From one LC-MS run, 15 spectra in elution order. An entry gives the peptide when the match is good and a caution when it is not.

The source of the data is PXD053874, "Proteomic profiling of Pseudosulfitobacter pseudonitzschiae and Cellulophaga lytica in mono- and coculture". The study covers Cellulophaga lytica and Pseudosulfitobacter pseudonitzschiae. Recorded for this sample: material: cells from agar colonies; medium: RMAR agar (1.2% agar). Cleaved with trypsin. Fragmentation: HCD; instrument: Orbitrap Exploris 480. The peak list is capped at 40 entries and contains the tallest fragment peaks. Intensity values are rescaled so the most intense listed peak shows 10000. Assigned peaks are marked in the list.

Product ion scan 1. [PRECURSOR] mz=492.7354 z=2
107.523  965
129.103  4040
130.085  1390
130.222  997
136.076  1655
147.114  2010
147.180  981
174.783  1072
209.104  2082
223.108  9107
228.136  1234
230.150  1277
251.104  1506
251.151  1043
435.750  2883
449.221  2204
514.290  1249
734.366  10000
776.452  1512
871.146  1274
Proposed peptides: unassigned

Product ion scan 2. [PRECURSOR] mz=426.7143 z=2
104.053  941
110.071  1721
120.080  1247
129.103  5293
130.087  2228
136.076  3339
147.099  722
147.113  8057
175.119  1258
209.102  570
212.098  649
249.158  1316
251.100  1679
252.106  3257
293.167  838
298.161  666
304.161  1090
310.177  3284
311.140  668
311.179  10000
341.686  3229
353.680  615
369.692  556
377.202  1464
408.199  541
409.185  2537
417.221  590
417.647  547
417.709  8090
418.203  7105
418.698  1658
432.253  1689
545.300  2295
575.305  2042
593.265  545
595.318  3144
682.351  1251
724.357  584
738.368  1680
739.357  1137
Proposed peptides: not identified

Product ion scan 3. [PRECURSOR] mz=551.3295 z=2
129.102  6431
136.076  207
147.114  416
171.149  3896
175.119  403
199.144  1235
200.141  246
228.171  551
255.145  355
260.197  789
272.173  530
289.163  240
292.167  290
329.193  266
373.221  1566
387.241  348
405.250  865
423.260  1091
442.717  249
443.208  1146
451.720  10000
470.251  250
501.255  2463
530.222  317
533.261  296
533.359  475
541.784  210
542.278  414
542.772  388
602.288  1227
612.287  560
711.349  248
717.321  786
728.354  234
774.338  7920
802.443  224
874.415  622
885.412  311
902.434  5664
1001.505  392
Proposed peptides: no peptide assigned
Seems to contain ions of: VVKGDNDTPR, charge 2, m/z 550.79; its peaks: y1 175.119, b2 199.144, y2 272.173, y3 373.221, y5 602.288, y6 717.321, b7 728.354, y7 774.338, y8 902.434, y9 1001.505

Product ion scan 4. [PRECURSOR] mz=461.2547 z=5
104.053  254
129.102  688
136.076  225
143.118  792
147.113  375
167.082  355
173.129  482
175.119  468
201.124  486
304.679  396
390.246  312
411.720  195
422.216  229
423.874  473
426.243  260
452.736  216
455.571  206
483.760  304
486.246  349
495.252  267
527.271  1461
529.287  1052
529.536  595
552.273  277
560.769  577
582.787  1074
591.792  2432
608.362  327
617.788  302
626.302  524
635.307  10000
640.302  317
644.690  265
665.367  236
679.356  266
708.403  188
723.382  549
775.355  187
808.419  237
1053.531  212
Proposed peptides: none found

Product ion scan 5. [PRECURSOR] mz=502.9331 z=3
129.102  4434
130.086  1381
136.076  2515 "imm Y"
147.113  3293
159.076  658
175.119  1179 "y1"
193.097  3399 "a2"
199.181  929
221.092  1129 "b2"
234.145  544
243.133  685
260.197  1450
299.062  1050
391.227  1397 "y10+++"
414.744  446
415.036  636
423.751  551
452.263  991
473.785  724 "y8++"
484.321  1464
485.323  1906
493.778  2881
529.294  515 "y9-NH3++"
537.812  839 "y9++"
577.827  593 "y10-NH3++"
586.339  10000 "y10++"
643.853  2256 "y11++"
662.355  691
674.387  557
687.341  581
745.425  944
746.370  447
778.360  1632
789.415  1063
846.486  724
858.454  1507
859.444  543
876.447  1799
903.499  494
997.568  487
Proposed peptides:
  GYDPQYGARPVKR (90%)
Bonds covered: 5 of 12
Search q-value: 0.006
Organism: Cellulophaga lytica

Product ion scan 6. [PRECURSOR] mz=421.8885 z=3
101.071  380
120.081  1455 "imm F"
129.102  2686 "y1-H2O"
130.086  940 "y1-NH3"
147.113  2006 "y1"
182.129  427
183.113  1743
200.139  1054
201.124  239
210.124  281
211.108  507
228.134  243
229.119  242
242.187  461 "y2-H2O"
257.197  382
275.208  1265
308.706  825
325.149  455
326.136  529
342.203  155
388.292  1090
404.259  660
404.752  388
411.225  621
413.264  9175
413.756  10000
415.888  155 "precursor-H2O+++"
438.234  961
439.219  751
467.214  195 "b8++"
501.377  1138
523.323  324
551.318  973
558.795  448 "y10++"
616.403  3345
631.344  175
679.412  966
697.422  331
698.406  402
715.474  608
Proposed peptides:
  FGKDHSFNAIK (80%)
  something unlisted (20%)
Looks chimeric with: QVDLLKK, charge 2, m/z 422.27; its peaks: b2 228.134, y2 275.208, y3 388.292, y4 501.377, y5 616.403, b6 697.422, y6 715.474

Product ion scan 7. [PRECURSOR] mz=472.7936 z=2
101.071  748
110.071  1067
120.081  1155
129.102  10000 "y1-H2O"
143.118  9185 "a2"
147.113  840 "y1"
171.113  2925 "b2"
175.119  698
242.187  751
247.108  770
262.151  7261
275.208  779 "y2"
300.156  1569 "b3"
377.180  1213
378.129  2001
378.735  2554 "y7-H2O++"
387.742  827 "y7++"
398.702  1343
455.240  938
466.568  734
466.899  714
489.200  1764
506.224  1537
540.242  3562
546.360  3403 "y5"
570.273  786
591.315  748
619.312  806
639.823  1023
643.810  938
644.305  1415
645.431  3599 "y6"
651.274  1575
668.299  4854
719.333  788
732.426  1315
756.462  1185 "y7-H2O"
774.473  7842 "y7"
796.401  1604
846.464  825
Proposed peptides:
  GIEVSALKK (85%)
  something unlisted (15%)
Bonds covered: 5 of 8
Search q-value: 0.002
Organism: Cellulophaga lytica
Looks chimeric with: KFDDIKQYDSR, charge 3, m/z 472.24; its peaks: y1 175.119, y2 262.151, y3 377.180, b4 506.224, y4 540.242, b5 619.312, y5 668.299, y6 796.401

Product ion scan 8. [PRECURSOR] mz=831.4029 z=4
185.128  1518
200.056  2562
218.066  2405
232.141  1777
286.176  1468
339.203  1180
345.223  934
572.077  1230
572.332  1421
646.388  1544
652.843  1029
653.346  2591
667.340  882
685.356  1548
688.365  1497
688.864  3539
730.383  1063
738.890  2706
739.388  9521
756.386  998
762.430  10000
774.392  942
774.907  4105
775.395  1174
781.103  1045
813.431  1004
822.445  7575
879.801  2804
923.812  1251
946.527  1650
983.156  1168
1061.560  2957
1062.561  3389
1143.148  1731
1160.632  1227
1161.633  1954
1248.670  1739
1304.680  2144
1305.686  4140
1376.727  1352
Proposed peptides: unknown
Seems to contain ions of: IATAGSVDDGKSTLIGR, charge 2, m/z 830.95; its peaks: b2 185.128, y2 232.141, b3 286.176, y3 345.223, y6 646.388, y9 946.527, y10 1061.560, y11 1160.632, y13 1304.680

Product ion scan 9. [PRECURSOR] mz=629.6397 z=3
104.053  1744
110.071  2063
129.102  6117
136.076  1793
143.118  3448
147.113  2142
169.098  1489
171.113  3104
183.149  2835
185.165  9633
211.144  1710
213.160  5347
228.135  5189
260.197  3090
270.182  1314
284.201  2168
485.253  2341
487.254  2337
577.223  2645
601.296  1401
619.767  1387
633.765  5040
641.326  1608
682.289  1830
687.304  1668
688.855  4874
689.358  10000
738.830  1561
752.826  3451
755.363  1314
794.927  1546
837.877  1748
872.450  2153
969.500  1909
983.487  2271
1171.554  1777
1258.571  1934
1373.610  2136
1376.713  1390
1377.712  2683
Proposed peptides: unidentified

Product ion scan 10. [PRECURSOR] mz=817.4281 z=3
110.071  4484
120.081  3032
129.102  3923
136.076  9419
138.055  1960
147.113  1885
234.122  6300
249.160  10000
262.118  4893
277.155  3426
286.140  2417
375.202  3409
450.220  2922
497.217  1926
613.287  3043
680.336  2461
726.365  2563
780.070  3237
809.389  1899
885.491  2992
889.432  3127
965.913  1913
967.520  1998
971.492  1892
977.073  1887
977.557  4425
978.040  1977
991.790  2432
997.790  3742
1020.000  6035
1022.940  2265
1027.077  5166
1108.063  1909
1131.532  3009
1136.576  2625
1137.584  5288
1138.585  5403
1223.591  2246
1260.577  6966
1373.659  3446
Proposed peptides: unidentified

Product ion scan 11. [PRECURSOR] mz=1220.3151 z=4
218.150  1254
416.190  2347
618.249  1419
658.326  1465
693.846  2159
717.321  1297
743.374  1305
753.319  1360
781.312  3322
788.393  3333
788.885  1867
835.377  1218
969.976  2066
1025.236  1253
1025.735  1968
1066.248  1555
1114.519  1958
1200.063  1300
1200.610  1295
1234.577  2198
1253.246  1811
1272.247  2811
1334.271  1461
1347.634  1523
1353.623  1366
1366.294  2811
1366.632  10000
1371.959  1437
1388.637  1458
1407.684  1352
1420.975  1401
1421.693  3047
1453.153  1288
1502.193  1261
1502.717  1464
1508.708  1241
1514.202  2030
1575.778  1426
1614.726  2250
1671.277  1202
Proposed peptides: not identified

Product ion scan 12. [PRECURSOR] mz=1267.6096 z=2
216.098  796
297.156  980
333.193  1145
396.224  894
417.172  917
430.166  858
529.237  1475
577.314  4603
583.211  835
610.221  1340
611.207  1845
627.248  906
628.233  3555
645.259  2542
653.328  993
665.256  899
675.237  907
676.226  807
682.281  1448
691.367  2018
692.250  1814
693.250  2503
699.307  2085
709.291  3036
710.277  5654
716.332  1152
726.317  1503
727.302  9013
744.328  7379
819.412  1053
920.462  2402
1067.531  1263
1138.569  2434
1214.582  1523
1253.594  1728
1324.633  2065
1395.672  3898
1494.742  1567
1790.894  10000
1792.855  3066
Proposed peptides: not identified

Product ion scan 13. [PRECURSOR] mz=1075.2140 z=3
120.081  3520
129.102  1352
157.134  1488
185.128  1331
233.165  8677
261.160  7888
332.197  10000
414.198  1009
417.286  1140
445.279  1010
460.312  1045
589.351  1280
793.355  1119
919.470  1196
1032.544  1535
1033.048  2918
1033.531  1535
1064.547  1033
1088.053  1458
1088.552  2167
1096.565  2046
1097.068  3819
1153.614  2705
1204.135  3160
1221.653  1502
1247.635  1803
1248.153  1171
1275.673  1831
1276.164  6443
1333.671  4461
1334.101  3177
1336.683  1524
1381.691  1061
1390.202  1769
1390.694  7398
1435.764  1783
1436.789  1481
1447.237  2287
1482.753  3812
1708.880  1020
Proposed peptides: unassigned

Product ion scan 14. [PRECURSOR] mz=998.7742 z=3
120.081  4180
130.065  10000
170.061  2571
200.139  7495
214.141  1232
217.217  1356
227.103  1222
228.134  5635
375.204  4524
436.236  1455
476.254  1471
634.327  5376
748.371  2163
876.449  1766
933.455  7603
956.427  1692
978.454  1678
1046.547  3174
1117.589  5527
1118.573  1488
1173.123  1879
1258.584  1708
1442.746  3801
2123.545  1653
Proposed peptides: no confident match

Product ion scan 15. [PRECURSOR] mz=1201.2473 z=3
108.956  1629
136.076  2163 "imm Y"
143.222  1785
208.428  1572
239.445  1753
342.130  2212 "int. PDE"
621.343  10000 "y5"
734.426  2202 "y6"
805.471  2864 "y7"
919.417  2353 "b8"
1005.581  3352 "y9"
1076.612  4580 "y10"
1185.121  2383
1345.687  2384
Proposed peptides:
  SSNLC[+71.0371]TEIMEYTAPDEVAVC[+71.0371]NLASIALPMFVK (60%)
  something unlisted (40%)